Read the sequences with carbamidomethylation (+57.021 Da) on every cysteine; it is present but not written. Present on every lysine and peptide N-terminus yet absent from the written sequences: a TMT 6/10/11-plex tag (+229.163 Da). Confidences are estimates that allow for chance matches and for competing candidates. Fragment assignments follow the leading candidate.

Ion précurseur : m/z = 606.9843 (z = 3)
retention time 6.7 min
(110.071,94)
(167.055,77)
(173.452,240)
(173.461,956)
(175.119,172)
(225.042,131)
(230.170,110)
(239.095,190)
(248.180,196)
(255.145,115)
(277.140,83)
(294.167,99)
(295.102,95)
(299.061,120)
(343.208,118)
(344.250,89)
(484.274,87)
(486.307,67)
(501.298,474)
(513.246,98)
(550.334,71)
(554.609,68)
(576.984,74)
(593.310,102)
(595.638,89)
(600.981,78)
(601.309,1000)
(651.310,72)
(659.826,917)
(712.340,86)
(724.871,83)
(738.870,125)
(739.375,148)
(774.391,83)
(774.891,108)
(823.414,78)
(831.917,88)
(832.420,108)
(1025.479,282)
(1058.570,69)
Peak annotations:
| m/z | ion |
|---|---|
| 110.071 | imm(H) |
| 175.119 | y1 |
| 230.170 | whole tag |
| 255.145 | y2-NH3 |
| 294.167 | internal HR |
| 343.208 | y3 |
| 484.274 | b2-NH3 |
| 501.298 | b2 |
| 513.246 | y9^2 |
| 600.981 | prec-H2O^3 |
| 601.309 | prec-NH3^3 |
| 651.310 | y11-NH3^2 |
| 659.826 | y11^2 |
| 738.870 | b10^2 |
| 739.375 | b10^2 iso1 |
| 774.391 | b11^2 |
| 774.891 | b11^2 iso1 |
| 1025.479 | y9 |
Proposed sequence: RDHRPPCAQEAPR (probable)
PTMs: only the fixed ones | Formula: C72[13C]4H124N27[15N]O22S | Calculated mass: 1817.9270 Da | Precursor mass error: +2.2 ppm | Intensity explained: 57% | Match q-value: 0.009 | Protein match: Sequestosome-1 (SQSTM1, Q13501) | Protein positions: 107-119 | Order not fixed by the main ion series: R1-D2, H3-R4, P5-E10

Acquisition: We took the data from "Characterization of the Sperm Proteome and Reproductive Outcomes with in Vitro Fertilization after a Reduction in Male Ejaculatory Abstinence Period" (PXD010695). The sample was taken from Homo sapiens. Conditions of this sample: material: sperm from semen; clinical group: normal. Peptides were produced with trypsin as the protease. How were the spectra acquired? On Orbitrap Fusion, using HCD.